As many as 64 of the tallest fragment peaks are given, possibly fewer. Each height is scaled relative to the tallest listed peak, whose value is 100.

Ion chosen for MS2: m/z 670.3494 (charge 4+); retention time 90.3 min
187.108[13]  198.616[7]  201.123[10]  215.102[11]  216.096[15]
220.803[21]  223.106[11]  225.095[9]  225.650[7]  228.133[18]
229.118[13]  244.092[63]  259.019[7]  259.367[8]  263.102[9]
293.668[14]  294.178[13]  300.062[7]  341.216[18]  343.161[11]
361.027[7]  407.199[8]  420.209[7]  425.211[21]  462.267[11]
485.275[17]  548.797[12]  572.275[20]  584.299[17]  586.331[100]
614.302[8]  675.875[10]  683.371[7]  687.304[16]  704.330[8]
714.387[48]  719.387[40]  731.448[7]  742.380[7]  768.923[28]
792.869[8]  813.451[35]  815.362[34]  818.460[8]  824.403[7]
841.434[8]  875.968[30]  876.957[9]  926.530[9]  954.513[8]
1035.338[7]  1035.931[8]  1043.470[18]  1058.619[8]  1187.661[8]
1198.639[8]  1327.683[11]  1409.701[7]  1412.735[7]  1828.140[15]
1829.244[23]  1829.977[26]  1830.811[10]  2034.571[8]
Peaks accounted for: 294.178 is y2+, 462.267 is y4+, 731.448 is y6+, 1058.619 is y9+, 1187.661 is y10+, 675.875 is y11++, 719.387 is y12++, 768.923 is y13++, 818.460 is y14++, 875.968 is y15++, 225.095 is b2+, 425.211 is b4+, 572.275 is b5+, 687.304 is b6+, 815.362 is b7+, 1043.470 is b9+, 407.199 is b4-H2O+, 1830.811 is b16-H2O+
Top hit: HSSIFDQLDVVSYEEVVRLPAFK
Estimated confidence: confident
PTMs: none; Molecular formula: C123H188N30O37; Calculated monoisotopic mass: 2677.3752 Da; Matched intensity: 30%; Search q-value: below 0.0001; Observed mass: 2677.368 Da

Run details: Taxon: Homo sapiens. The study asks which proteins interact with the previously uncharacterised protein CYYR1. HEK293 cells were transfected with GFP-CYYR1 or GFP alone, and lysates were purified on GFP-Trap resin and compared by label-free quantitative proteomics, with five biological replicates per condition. Sample details: strain: HEK293; material: cell lysate; extract: GFP-Trap affinity pull-down. Protease used: trypsin. The measurements used Q Exactive HF-X as the mass spectrometer and HCD for fragmentation.